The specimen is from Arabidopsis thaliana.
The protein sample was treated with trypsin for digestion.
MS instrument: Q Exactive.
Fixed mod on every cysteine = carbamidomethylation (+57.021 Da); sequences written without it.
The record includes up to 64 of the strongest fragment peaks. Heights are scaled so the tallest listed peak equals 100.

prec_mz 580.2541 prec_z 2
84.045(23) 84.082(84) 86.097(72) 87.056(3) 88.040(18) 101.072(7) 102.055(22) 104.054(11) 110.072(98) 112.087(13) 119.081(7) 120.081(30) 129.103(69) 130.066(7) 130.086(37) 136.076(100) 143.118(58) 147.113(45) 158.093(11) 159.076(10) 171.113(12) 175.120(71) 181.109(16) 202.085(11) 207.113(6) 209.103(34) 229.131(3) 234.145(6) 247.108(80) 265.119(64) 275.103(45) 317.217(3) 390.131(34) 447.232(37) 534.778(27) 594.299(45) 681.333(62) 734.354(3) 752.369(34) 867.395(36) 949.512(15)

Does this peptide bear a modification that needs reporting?
None to report.

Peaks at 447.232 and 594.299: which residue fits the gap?
Taking the difference yields 147.067, in agreement with phenylalanine (F), residue mass 147.068.

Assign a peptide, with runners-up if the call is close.
* EYDASFSNAR (0.99)

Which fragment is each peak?
84.045 [immonium E-H2O], 87.056 [immonium N], 88.040 [immonium D], 102.055 [a1], 112.087 [immonium R-NH3], 120.081 [immonium F], 136.076 [immonium Y], 158.093 [y1-NH3], 159.076 [AS internal], 175.120 [y1], 202.085 [SN internal], 229.131 [y2-NH3], 265.119 [a2], 275.103 [b2-H2O], 390.131 [b3-H2O], 447.232 [y4], 594.299 [y5], 681.333 [y6], 734.354 [y7-H2O], 752.369 [y7], 867.395 [y8]

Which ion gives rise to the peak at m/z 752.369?
m/z 752.369, ion y7, the last 7 residues (ASFSNAR), charge 1+.

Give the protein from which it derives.
Spatacsin carboxy-terminus protein (At4g39420, F4JW20), residues 1461 to 1470 (not unique: other genes encoding it, 4).